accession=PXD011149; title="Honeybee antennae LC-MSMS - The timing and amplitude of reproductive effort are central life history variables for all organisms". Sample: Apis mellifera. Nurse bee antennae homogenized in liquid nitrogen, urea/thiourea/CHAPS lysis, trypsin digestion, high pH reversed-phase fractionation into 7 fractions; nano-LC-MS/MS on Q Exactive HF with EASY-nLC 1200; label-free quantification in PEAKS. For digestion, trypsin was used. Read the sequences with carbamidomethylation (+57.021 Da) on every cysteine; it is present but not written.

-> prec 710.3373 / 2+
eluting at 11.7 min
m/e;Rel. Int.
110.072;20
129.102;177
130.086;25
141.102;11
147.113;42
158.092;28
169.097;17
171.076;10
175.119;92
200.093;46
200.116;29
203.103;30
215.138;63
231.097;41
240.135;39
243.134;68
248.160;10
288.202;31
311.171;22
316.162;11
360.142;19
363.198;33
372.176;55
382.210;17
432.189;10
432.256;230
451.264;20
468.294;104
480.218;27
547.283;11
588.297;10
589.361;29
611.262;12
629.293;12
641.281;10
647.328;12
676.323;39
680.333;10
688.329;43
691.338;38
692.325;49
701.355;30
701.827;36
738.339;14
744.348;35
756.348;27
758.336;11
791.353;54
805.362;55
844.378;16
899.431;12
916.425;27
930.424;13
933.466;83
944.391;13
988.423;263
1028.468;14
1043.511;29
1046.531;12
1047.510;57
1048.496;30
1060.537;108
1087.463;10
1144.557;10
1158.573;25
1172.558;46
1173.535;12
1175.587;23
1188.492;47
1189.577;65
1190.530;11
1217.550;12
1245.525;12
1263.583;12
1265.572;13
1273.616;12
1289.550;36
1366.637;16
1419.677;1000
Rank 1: TEELRDEDVGTR
Conf.: 99%
Chemical formula: C56H94N18O25
Bond coverage: 7 of 11
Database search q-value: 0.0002
Source protein: T-complex protein 1 subunit gamma (409296, A0A7M7R5A6)
Location: 338-349
Species: Apis mellifera
Residues whose order the peaks leave open: T1-E2, L4-R5, V9-T11
Identified fragments: 158.092 [y1-NH3]; 175.119 [y1]; 203.103 [a2]; 231.097 [b2]; 316.162 [y3-NH3]; 360.142 [b3]; 372.176 [int EEL]; 432.256 [y4]; 547.283 [y5]; 676.323 [y6]; 701.827 [parent-NH3 2+]; 744.348 [b6]; 791.353 [y7]; 930.424 [y8-NH3]; 988.423 [b8]; 1043.511 [y9-NH3]; 1060.537 [y9]; 1172.558 [y10-NH3]; 1189.577 [y10]; 1419.677 [parent]